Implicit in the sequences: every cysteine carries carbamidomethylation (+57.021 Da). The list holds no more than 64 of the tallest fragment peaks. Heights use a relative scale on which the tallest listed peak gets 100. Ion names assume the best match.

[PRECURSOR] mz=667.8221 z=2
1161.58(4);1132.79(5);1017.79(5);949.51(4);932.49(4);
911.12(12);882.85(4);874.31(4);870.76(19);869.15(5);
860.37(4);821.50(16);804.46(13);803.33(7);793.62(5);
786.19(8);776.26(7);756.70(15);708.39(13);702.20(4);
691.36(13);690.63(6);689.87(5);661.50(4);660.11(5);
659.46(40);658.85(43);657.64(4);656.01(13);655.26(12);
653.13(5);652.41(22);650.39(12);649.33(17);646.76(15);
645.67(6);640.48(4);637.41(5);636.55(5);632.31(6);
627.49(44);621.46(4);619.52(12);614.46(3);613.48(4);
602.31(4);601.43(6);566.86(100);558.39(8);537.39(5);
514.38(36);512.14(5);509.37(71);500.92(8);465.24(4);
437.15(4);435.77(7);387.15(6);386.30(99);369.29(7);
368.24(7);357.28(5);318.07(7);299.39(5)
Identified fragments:
* 386.30 = y3 +PNR
* 514.38 = y4 +K
* 627.49 = y5 +L
* 756.70 = y6 +E
* 870.76 = y7 +N
* 1017.79 = y8 +F
* 509.37 = y8(2+)
* 566.86 = y9(2+) +D
* 318.07 = b3 +SDD
* 465.24 = b4 +F
* 708.39 = b6 +NE
* 821.50 = b7 +L
* 949.51 = b8 +K
* 368.24 = y3-18
* 369.29 = y3-17
* 691.36 = b6-17
* 803.33 = b7-18
* 804.46 = b7-17
* 932.49 = b8-17
* 658.85 = precursor-18(2+)
* 387.15 = y3 13C
Proposed peptide: SDDFNELKPNR (confidence 0.99)
Mods: none
Formula: C56H87N17O21
Theoretical neutral mass: 1333.6262 Da
Precursor mass error: +2.5 ppm
Explained intensity: 62%
From protein: Protein FixC (fixC, Q1M7V6)

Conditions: Sample source (organism): Rhizobium johnstonii 3841. Sample details: strain: 3841; material: bacterial cells (nodule bacteroids mixed with free-living cells); mix: unlabelled pea nodule bacteroids vs 15N-labelled free-living cells (AMS with succinate). The proteins had been digested by trypsin. The instrument in this experiment was LTQ Orbitrap; ions were fragmented by CID. Expect fragment mass errors of up to 0.5 m/z.